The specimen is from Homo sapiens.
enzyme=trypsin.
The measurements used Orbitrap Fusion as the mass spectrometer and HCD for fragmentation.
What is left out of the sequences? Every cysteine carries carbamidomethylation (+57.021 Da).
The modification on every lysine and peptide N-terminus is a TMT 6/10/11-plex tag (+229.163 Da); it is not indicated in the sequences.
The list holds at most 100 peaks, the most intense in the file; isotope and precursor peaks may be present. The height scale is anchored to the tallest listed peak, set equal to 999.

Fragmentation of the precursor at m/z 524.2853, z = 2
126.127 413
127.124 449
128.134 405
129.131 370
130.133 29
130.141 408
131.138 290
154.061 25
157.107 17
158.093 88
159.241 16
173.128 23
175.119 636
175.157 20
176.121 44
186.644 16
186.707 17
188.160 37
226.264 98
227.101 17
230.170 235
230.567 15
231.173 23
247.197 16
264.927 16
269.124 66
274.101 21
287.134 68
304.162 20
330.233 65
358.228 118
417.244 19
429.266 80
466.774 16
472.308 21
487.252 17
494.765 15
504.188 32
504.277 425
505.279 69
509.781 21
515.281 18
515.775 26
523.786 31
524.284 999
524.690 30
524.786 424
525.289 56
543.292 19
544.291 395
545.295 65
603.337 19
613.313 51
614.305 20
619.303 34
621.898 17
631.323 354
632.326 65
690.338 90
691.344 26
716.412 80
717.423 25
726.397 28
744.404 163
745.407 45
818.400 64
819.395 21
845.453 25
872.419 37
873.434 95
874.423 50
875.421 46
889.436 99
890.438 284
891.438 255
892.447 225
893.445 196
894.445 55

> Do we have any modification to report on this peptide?
None to report.

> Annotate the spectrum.
y1 = 175.12; y2 = 304.16; y3 = 417.24; y4 = 504.28; y5 = 619.30; y6 = 690.34; b1 = 358.23; b2 = 429.27; b3 = 544.29; b4 = 631.32; b5 = 744.40; y1-H2O = 157.11; y1-NH3 = 158.09; y2-NH3 = 287.13; y4-NH3 = 487.25; b4-H2O = 613.31; b5-H2O = 726.40; a1 = 330.23; a5 = 716.41; parent-H2O^2+ = 515.28; parent-NH3^2+ = 515.78; parent^2+ = 524.28; int ADS = 274.10; whole tag = 230.17; reporter ion = 126.13; reporter ion = 127.12; reporter ion = 128.13; reporter ion = 129.13; reporter ion = 130.13; reporter ion = 130.14; reporter ion = 131.14; y1 isotope = 176.12; whole tag isotope = 231.17; y4 isotope = 505.28; parent^2+ isotope = 524.79; parent^2+ 2nd isotope = 525.29; b3 isotope = 545.30; b4 isotope = 632.33; y6 isotope = 691.34; b5 isotope = 745.41

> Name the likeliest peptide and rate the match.
QADSLER
Probability correct: 99%

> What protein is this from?
Rab GTPase-binding effector protein 1 (RABEP1, Q15276), residues 837 to 843 (other genes whose proteins hold it: 1).

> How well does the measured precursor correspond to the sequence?
The theoretical m/z is 524.2852, which gives an error of +0.1 ppm.